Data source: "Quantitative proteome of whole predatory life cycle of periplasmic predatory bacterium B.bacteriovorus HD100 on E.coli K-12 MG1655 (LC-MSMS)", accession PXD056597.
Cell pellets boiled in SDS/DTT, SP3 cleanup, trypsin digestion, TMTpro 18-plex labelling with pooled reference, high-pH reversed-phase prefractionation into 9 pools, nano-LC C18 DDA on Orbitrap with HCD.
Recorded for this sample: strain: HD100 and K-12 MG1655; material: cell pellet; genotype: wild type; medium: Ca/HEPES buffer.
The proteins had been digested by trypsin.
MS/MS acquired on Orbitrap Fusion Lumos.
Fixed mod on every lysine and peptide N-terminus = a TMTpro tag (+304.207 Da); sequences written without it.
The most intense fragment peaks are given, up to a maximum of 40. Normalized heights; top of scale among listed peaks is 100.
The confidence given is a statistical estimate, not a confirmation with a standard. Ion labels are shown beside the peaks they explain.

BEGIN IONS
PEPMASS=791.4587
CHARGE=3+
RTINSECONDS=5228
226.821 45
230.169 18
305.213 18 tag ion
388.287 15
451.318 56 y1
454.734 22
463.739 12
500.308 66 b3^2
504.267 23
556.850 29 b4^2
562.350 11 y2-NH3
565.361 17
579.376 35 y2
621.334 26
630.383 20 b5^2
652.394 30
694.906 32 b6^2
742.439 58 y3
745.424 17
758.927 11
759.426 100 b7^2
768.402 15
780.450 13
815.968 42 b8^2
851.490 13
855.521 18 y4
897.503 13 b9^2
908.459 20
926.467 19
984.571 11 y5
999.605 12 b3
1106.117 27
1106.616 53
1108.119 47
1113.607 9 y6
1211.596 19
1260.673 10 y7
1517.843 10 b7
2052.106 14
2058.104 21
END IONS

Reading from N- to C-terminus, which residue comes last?
Residue: lysine (K).

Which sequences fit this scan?
FKDIFEEIYQK
Confidence: firm, 99%
Likely also present: ANMFGTVADYFAQSNK [z=3] - y2 565.36, b3 621.33, y3 652.39, b4 768.40, y4 780.45, y5 851.49, b6 926.47, b9 1211.60